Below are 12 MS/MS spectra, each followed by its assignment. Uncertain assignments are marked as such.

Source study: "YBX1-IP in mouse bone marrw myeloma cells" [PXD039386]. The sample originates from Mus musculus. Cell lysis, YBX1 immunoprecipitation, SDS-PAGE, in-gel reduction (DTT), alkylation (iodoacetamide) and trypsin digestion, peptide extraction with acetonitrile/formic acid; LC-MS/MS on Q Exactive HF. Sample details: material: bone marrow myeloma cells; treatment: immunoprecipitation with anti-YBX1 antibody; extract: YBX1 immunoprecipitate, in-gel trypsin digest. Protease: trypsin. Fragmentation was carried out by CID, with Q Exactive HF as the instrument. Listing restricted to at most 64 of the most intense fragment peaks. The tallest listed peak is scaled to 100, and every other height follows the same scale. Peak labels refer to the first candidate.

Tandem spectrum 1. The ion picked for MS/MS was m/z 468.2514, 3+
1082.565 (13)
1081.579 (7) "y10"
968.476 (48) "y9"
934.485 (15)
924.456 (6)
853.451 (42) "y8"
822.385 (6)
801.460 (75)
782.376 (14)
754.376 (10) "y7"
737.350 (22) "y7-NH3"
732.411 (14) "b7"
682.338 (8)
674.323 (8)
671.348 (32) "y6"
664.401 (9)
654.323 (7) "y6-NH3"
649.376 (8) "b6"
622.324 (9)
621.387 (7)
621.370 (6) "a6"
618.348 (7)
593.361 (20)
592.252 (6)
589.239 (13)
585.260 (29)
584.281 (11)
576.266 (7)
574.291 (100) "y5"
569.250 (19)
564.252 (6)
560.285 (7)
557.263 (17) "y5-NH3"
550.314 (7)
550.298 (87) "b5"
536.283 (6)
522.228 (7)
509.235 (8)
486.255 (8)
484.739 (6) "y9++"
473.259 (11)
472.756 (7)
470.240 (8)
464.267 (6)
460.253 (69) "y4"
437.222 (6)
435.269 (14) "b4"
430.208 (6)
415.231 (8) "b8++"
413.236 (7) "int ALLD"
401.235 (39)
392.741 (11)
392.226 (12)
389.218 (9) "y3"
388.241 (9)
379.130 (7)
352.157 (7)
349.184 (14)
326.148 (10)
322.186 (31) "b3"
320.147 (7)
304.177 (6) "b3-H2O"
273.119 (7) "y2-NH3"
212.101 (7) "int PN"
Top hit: HALLDVT(-h2o)PNAVDR (probable, 90%)

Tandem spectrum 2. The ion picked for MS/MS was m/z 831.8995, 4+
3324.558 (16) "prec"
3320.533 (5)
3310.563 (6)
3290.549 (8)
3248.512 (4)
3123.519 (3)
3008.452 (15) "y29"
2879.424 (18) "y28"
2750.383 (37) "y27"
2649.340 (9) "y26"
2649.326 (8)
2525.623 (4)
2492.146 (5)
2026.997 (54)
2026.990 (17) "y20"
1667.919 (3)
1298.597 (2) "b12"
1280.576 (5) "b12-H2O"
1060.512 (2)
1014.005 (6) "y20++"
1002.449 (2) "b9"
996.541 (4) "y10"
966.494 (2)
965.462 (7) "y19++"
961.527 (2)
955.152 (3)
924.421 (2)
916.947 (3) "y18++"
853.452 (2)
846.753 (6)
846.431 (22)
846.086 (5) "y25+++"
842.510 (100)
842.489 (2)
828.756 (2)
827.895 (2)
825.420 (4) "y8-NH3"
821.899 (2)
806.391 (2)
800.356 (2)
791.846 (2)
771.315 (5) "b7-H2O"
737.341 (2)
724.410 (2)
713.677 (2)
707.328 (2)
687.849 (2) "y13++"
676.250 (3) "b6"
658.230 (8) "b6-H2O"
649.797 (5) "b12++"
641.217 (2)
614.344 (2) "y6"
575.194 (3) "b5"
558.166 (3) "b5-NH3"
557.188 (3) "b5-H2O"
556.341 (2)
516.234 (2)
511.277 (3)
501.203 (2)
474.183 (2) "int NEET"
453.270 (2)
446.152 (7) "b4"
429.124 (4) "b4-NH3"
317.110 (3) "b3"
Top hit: SDNEETLGRPAQPPNAGESPH(cam)SPGVEDAPIAK (outside chance, 35%) or something unlisted (favoured, 65%)

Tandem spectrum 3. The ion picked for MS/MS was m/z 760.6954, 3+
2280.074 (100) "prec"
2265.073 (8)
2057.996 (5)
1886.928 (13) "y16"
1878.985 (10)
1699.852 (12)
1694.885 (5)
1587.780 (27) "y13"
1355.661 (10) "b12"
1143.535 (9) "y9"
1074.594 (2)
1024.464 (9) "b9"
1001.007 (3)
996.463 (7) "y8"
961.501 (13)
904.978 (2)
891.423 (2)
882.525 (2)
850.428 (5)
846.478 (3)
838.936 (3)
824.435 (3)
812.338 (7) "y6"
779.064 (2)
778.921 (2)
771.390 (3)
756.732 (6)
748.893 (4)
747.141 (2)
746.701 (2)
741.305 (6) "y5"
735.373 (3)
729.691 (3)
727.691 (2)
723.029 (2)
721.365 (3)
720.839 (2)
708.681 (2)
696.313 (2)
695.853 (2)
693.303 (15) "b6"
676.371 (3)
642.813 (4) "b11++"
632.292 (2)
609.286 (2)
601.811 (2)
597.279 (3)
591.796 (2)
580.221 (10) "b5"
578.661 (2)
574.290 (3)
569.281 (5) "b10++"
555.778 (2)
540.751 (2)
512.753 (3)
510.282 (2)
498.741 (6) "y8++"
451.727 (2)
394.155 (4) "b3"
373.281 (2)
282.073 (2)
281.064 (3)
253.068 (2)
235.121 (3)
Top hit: C(pyrocam)HLGELPPHIFAIANEC(cam)YR (favoured, 70%) or something unlisted (outside chance, 30%)

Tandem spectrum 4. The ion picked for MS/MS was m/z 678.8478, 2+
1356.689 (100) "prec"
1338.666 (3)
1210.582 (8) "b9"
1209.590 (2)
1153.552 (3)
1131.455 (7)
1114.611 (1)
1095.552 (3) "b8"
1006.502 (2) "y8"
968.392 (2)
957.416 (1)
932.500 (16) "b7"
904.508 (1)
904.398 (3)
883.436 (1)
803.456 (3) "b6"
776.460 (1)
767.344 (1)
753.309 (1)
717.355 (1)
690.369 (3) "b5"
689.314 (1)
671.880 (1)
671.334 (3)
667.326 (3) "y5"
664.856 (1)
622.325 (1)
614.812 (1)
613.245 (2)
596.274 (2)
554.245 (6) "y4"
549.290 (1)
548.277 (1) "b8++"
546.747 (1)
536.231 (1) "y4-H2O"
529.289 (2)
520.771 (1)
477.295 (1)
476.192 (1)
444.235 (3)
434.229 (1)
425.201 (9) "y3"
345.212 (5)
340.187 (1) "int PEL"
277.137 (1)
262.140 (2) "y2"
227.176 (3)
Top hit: H(cam)RPELIEYDK (outside chance, 35%) or (cam)-HRPELIEYDK (outside chance, 35%) or something unlisted (outside chance, 30%)

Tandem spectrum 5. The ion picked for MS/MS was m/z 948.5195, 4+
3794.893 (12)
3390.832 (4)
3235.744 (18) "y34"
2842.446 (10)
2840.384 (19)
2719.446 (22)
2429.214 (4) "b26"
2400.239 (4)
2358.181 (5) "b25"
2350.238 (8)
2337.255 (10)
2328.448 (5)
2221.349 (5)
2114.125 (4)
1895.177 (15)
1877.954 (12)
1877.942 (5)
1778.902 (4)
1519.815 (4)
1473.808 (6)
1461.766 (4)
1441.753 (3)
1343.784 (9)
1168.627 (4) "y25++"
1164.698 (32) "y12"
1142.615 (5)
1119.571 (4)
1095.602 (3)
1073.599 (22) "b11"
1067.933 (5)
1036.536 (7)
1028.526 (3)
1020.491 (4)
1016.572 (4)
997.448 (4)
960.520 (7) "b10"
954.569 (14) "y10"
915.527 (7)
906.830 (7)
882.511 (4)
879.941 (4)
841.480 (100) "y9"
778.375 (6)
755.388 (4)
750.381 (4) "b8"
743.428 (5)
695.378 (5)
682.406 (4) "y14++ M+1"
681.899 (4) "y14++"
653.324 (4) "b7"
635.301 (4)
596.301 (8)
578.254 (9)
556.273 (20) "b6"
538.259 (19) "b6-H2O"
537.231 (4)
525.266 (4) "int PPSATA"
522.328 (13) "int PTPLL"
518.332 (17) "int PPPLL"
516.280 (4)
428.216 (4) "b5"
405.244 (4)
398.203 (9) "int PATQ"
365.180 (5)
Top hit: ASPATQPPPLLPPSTPGPDATVVGSAPTPLLPPSATAAVK, carrying a sodium ion in place of a proton (+21.982 Da) at an undetermined site (uncertain, 40%) or something unlisted (uncertain, 60%)

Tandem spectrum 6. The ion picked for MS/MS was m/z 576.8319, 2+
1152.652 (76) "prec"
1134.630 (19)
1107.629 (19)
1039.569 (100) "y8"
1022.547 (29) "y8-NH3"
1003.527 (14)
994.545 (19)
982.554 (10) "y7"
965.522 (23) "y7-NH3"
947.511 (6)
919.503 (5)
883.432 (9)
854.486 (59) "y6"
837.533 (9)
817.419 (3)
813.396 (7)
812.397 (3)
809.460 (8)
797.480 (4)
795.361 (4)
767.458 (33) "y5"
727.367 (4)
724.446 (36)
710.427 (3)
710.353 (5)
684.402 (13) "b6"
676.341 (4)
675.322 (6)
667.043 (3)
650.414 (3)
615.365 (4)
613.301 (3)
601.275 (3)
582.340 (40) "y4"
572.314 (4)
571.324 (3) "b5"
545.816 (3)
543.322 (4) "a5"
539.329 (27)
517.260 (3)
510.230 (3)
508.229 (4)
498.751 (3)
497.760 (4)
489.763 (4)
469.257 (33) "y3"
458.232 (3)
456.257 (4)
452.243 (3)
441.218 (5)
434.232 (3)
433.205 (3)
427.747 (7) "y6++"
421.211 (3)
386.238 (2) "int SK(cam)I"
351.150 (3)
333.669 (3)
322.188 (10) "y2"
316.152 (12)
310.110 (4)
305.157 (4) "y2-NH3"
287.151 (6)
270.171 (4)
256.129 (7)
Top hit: IGQSK(cam)IFFR (favoured, 75%) or something unlisted (outside chance, 25%)

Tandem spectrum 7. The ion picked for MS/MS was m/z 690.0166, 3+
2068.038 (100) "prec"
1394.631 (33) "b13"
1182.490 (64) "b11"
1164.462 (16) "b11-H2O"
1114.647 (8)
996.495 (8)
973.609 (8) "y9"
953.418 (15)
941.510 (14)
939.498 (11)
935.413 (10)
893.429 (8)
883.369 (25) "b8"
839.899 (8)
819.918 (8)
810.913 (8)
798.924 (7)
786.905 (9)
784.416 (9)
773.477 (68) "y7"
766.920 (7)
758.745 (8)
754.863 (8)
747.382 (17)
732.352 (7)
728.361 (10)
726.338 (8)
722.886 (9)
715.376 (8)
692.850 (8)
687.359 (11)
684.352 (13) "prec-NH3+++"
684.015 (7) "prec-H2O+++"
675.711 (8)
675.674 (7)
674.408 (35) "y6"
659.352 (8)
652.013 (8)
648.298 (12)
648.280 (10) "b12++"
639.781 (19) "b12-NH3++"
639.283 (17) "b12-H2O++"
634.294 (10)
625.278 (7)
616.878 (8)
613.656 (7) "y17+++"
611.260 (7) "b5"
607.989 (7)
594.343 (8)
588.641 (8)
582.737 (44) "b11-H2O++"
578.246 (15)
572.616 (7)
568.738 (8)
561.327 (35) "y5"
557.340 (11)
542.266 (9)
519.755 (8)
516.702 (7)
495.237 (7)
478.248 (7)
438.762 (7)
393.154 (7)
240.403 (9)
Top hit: DNPHFQSGET(-h2o)SIVISDVLK (outside chance, 25%) or DNPHFQSGE(-h2o)TSIVISDVLK (outside chance, 10%) or something unlisted (favoured, 65%)

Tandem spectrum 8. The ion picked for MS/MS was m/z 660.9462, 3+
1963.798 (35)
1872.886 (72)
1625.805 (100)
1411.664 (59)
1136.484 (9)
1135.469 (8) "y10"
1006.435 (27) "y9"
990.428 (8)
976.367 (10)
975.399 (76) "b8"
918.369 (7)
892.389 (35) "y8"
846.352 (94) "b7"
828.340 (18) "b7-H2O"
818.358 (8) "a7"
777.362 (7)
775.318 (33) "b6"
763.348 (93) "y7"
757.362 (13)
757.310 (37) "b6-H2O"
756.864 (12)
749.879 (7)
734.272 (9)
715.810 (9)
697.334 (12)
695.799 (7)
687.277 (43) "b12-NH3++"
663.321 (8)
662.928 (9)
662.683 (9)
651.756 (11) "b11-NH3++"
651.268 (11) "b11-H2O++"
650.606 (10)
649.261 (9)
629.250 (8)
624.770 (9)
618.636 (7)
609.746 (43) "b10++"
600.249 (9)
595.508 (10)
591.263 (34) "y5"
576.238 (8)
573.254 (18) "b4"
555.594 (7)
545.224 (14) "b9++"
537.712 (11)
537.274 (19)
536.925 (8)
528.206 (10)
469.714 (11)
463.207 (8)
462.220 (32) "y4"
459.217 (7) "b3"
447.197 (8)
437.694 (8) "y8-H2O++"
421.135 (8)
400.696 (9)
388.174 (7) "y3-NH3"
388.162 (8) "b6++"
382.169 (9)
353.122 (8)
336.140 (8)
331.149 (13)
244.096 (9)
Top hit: (carb)-RMQNDSAENETAEGEEK (probable, 85%) or something unlisted (outside chance, 15%)

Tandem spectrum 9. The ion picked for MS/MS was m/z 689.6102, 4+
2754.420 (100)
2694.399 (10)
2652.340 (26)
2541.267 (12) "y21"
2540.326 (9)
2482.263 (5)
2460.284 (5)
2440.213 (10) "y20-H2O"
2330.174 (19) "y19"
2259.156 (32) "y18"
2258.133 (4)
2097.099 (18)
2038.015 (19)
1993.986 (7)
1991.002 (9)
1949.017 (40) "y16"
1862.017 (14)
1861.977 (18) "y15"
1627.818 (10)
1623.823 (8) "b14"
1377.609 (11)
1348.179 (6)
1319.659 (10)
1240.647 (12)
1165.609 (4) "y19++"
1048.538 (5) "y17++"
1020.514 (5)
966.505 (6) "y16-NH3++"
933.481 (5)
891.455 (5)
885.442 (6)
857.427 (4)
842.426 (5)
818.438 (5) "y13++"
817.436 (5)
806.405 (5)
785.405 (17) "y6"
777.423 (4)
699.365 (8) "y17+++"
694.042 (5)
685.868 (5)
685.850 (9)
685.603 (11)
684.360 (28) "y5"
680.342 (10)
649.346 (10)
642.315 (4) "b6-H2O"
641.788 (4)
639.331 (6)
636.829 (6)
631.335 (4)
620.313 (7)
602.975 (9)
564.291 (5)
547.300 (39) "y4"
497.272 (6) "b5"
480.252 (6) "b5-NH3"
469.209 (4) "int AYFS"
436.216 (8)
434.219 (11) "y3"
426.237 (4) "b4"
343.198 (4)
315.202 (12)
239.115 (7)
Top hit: TLT(-h2o)QAYFSPERPLHLSFTHLVC(cam)R (uncertain, 45%) or T(-h2o)LTQAYFSPERPLHLSFTHLVC(cam)R (uncertain, 45%)

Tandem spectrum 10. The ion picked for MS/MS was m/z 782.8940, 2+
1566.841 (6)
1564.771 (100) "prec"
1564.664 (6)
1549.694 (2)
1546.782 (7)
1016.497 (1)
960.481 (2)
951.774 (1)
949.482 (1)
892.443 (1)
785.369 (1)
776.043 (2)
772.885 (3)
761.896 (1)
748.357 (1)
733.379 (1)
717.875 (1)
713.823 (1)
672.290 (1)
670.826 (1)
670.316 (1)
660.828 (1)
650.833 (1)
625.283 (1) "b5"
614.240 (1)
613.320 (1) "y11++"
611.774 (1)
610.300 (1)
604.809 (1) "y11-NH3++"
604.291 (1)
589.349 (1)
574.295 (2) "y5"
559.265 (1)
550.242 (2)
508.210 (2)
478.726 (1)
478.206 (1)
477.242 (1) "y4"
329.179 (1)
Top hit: E(-h2o)VEERPAPTPWGSK (outside chance, 15%) or EVE(-h2o)ERPAPTPWGSK (outside chance, 15%) or something unlisted (favoured, 70%)

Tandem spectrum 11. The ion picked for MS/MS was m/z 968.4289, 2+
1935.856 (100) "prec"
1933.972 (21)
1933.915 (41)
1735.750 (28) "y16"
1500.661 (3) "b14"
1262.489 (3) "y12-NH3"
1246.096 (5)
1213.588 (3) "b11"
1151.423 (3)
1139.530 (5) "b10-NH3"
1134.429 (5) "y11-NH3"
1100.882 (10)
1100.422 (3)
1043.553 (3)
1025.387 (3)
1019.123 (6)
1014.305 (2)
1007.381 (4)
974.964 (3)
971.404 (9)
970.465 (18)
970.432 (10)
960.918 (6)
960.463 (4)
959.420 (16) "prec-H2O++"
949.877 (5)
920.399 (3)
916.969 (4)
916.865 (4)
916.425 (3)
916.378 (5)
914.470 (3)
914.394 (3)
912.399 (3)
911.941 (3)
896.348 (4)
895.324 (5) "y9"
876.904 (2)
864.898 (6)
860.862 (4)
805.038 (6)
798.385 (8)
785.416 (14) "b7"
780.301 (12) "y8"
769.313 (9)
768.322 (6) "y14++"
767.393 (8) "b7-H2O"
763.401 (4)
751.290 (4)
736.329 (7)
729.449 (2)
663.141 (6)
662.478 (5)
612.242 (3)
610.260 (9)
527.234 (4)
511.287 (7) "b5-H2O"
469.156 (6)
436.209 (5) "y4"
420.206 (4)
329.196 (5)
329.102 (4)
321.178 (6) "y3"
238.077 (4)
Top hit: SLSLQQQQQDGDN(deam)GDSSK (favoured, 70%) or something unlisted (outside chance, 30%)

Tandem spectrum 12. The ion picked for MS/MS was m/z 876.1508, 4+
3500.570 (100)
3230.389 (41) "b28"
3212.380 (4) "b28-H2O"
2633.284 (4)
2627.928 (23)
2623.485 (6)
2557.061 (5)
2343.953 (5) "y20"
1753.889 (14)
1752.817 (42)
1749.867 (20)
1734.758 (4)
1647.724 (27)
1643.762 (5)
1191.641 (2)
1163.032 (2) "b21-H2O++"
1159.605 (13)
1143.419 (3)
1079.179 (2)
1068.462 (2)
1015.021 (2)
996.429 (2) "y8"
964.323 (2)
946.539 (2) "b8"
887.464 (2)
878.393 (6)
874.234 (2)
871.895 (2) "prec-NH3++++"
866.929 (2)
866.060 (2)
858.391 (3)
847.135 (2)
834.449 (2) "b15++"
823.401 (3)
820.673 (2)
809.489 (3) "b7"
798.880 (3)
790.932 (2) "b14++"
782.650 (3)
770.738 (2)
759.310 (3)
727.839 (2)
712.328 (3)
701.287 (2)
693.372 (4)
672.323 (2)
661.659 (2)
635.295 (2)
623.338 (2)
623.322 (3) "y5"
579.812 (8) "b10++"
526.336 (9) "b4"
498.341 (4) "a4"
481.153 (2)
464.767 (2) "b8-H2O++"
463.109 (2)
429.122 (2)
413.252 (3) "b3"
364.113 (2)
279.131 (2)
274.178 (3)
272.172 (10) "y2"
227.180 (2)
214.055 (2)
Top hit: K(cam)VQIPVSHPDPEPVSDNEDDSYDEEVHDPR (outside chance, 20%) or (cam)-KVQIPVSHPDPEPVSDNEDDSYDEEVHDPR (outside chance, 15%) or something unlisted (favoured, 65%)